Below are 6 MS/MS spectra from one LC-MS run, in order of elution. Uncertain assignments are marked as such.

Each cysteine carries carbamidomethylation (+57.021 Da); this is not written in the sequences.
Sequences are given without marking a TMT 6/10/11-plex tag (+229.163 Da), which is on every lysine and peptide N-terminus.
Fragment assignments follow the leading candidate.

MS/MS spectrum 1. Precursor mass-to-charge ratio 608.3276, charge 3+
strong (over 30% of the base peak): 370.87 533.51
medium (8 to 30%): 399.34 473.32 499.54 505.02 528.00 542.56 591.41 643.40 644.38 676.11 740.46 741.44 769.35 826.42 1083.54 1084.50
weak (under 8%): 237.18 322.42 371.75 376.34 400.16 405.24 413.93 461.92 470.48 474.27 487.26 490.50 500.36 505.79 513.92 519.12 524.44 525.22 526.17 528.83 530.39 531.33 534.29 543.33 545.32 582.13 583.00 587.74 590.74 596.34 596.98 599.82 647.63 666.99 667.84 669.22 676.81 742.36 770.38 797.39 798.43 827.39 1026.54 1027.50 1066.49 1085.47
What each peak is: 370.87 -> y5²⁺, 533.51 -> b10-H2O²⁺, 528.00 -> y9²⁺, 499.54 -> y8²⁺, 1083.54 -> b10, 740.46 -> y5, 473.32 -> y2, 643.40 -> y4, 399.34 -> y6²⁺, 676.11 -> b13²⁺, 769.35 -> b6 or y14²⁺, 826.42 -> b7, 505.02 -> b9-H2O²⁺, 542.56 -> b10²⁺, 644.38 -> y4 M+1, 827.39 -> b7 M+1, 1026.54 -> b9, 530.39 -> y3, 474.27 -> y2 M+1, 1027.50 -> b9 M+1, 797.39 -> y6, 376.34 -> y1, 513.92 -> b9²⁺, 487.26 -> b3, 237.18 -> y2²⁺, 798.43 -> y6 M+1, 531.33 -> y3 M+1
Proposed peptide: GP(+15.99)SGPQGP(+15.99)SGPP(+15.99)GPK (0.65); alternatively GPSGP(+15.99)QGP(+15.99)SGPP(+15.99)GPK (0.05); alternatively other (0.30)
These differ only in where the modification sits.
Neutral mass: 1821.961 Da

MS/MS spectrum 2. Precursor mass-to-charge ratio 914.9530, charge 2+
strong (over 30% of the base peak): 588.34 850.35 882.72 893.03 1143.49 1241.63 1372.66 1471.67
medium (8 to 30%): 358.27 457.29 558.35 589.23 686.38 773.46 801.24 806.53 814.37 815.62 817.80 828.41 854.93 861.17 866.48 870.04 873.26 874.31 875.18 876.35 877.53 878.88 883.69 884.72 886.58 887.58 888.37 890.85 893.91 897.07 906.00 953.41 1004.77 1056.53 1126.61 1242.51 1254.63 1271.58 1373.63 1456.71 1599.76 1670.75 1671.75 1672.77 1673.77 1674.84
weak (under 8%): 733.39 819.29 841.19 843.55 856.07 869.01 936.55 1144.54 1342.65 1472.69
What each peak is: 1241.63 -> b8, 588.34 -> y5, 1372.66 -> y11, 1471.67 -> y12, 1143.49 -> y9, 1456.71 -> b10, 358.27 -> b1, 906.00 -> precursor-H2O²⁺, 1242.51 -> b8 M+1, 876.35 -> y7-NH3, 686.38 -> b4, 457.29 -> b2, 589.23 -> y5 M+1, 1271.58 -> y10, 1056.53 -> y8, 1373.63 -> y11 M+1, 1126.61 -> b7, 773.46 -> b5, 877.53 -> y7-NH3 M+1, 558.35 -> b3, 1144.54 -> y9 M+1, 936.55 -> b6, 1472.69 -> y12 M+1, 1342.65 -> b9
Proposed peptide: QVTQSYW(+3.99)DTNPTR (0.90)
Calculated monoisotopic mass: 1827.8954 Da
Protein match: Thrombospondin-1 (Thbs1, P35441)
Organism: Mus musculus
Neutral mass: 1827.891 Da

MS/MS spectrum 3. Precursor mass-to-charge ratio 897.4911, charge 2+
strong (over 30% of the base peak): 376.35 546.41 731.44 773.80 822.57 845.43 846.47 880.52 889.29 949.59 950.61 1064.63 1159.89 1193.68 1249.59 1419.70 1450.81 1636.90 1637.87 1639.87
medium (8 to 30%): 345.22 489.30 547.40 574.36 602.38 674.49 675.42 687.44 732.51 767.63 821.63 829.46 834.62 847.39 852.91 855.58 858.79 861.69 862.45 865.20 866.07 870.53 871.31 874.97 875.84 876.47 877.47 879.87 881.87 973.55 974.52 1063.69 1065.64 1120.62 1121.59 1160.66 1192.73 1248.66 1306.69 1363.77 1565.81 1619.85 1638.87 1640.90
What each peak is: 949.59 -> y7, 845.43 -> b6, 1064.63 -> y8, 546.41 -> y3, 1450.81 -> y12, 376.35 -> y1, 1193.68 -> y9, 489.30 -> y2, 1306.69 -> y10, 821.63 -> y5, 973.55 -> b8, 1065.64 -> y8 M+1, 674.49 -> y4, 1120.62 -> b9, 1363.77 -> y11, 1248.66 -> b10, 547.40 -> y3 M+1
Proposed peptide: NSGIEN(+0.98)GAFQGLK (0.60); alternatively N(+0.98)SGIENGAFQGLK (0.30)
These differ only in where the modification sits.
Protein match: Decorin (Dcn, P28654)
Organism: Mus musculus
Neutral mass: 1792.968 Da

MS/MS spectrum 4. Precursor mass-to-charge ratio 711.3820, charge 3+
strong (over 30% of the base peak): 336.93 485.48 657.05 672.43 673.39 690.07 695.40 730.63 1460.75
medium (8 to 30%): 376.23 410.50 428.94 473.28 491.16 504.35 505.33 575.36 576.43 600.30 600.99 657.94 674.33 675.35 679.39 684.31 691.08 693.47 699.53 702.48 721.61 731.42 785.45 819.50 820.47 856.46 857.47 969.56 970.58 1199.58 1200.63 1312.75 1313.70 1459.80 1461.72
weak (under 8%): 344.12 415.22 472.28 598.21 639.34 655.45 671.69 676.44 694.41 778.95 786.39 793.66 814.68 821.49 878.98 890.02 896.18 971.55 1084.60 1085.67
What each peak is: 673.39 -> y4, 730.63 -> b11²⁺, 657.05 -> b10²⁺, 485.48 -> b7²⁺, 376.23 -> y1, 1459.80 -> b11, 969.56 -> b7, 820.47 -> y5, 600.30 -> b3 or b9²⁺, 856.46 -> b6, 785.45 -> b5, 1199.58 -> b9, 428.94 -> b6²⁺, 721.61 -> b11-H2O²⁺, 1312.75 -> b10, 1313.70 -> b10 M+1, 505.33 -> y2, 576.43 -> y3, 655.45 -> y4-H2O, 814.68 -> b13²⁺, 1084.60 -> b8, 472.28 -> b2, 778.95 -> b12²⁺, 786.39 -> b5 M+1, 821.49 -> y5 M+1, 878.98 -> b14²⁺
Proposed peptide: LEQGQAIDDLM(+15.99)PAQ(+0.98)K (0.55); alternatively LEQGQ(+0.98)AIDDLM(+15.99)PAQK (0.20); alternatively LEQ(+0.98)GQAIDDLM(+15.99)PAQK (0.10); alternatively other (0.15)
These differ only in where the modification sits.
Protein match: Creatine kinase B-type (Ckb, Q04447)
Organism: Mus musculus
Neutral mass: 2131.124 Da

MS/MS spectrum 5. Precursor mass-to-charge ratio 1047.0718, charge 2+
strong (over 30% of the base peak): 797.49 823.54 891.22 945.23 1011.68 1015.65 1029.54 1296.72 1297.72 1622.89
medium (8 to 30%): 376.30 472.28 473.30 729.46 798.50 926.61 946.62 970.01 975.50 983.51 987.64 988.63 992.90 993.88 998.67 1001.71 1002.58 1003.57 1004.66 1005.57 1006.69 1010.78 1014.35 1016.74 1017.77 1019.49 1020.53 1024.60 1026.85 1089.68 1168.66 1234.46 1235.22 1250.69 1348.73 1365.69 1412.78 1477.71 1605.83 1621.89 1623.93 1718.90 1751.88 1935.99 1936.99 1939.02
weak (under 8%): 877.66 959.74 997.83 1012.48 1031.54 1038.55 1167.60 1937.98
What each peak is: 797.49 -> b5, 1296.72 -> y8, 472.28 -> b2, 798.50 -> b5 M+1, 1621.89 -> y11, 926.61 -> b6, 376.30 -> y1, 987.64 -> y6-NH3, 1089.68 -> b7, 1348.73 -> b9, 1167.60 -> y7
Proposed peptide: IEPIDEYCVQQLK (0.75); alternatively other (0.25)
Neutral mass: 2092.129 Da

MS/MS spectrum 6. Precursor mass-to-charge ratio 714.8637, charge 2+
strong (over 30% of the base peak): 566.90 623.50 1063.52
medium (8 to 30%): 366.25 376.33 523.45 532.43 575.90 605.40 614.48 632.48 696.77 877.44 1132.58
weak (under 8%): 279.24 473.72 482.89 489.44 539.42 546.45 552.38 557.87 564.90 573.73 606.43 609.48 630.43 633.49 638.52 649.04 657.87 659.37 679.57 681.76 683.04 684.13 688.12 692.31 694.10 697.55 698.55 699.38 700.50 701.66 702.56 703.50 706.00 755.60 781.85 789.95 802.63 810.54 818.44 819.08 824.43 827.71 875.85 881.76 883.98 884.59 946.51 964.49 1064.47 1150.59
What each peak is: 1063.52 -> b8, 1132.58 -> b9-H2O, 877.44 -> b6, 605.40 -> b3, 366.25 -> y3, 1150.59 -> b9, 706.00 -> precursor-H2O²⁺, 1064.47 -> b8 M+1, 692.31 -> b4, 824.43 -> y8, 964.49 -> b7, 552.38 -> y5, 946.51 -> b7-H2O, 279.24 -> y2, 606.43 -> b3 M+1
Proposed peptide: DPYSGQSVSLF (0.99)
Calculated monoisotopic mass: 1427.7136 Da
Protein match: Plectin (Plec, Q9QXS1)
Organism: Mus musculus
Neutral mass: 1427.713 Da

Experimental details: Source organism: Mus musculus. Protein digestion was performed with trypsin. Note that the data were acquired on Orbitrap Fusion Lumos with CID fragmentation. Fragment m/z values are accurate only to about 0.5.